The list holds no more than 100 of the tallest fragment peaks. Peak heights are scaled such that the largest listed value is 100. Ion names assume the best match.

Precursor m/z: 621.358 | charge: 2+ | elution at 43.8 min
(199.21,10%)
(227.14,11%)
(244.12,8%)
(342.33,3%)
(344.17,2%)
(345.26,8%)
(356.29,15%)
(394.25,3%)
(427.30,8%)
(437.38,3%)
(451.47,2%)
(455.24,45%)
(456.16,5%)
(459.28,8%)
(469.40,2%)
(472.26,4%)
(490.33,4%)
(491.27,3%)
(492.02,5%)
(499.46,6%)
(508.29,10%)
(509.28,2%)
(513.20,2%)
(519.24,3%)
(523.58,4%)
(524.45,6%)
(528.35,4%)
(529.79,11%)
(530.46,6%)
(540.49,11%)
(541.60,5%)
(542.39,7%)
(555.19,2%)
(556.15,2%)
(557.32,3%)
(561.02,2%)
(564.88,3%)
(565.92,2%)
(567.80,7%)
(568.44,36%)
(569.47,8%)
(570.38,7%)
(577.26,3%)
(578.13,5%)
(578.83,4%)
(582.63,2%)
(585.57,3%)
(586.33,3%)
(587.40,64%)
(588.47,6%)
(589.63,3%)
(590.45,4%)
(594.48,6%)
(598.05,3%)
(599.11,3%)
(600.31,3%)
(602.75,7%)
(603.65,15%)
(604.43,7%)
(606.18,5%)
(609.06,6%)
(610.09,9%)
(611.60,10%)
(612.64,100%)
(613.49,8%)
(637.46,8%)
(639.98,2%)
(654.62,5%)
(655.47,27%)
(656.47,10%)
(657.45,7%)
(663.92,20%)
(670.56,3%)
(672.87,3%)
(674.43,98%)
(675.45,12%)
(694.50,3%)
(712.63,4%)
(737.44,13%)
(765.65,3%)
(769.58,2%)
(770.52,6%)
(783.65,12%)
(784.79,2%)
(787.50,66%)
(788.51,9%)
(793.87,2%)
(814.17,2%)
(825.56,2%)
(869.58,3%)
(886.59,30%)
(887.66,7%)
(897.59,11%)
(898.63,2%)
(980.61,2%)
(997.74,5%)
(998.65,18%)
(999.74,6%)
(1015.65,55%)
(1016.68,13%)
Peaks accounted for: y_2 +PK at 244.12, y_3 +T at 345.26, y_4 +N at 459.28, y_5 +A at 530.46, y_6 +G at 587.40, y_7 +S at 674.43, y_8 +I at 787.50, y_9 +V at 886.59, y_10 +E at 1015.65, y_10²⁺ at 508.29, b_3 +LIE at 356.29, b_4 +V at 455.24, b_5 +I at 568.44, b_6 +S at 655.47, b_7 +G at 712.63, b_8 +A at 783.65, b_9 +N at 897.59, b_10 +T at 998.65, y_8-H2O at 769.58, y_8-NH3 at 770.52, b_4-H2O at 437.38, b_6-H2O at 637.46, b_7-H2O at 694.50, b_10-H2O at 980.61, a_2 at 199.21, a_4 at 427.30, a_5 at 540.49, b_2 or y_2-NH3 at 227.14, p-H2O²⁺ at 612.64, b_4 isotope at 456.16, y_6 isotope at 588.47, b_6 isotope at 656.47, y_7 isotope at 675.45, b_8 isotope at 784.79, y_8 isotope at 788.51, y_9 isotope at 887.66, b_9 isotope at 898.63, b_10 isotope at 999.74, y_10 isotope at 1016.68
Leading candidate: LIEVISGANTPK
Reliability: 99%
Modifications: none; Share of listed intensity explained: 72%; Measured neutral mass: 1240.701 Da

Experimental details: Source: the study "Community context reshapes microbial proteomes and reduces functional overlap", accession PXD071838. The digest was prepared with trypsin. Peptides were fragmented with CID. The fragment scans are low resolution (about ±0.5 m/z).